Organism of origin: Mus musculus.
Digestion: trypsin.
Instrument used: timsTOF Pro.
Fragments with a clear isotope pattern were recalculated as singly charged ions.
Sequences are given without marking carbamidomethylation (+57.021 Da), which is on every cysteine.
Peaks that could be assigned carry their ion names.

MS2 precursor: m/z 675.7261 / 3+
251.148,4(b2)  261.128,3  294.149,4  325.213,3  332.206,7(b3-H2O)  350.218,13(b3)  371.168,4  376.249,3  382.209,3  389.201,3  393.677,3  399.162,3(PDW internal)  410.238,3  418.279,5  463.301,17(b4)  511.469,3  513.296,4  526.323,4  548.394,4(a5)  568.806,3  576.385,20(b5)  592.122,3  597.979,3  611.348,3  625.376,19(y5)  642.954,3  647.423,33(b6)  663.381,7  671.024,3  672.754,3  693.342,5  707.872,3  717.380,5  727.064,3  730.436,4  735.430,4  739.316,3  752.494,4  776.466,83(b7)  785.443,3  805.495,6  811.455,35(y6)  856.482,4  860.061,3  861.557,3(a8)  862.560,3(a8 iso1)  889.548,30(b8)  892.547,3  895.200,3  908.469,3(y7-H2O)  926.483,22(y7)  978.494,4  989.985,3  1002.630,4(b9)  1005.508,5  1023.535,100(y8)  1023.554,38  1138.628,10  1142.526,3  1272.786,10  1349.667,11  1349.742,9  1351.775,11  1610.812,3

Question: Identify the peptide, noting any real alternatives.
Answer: HLVLLAELLPDWLSLHR
Posterior probability: 0.99
Alternative assignments: n/a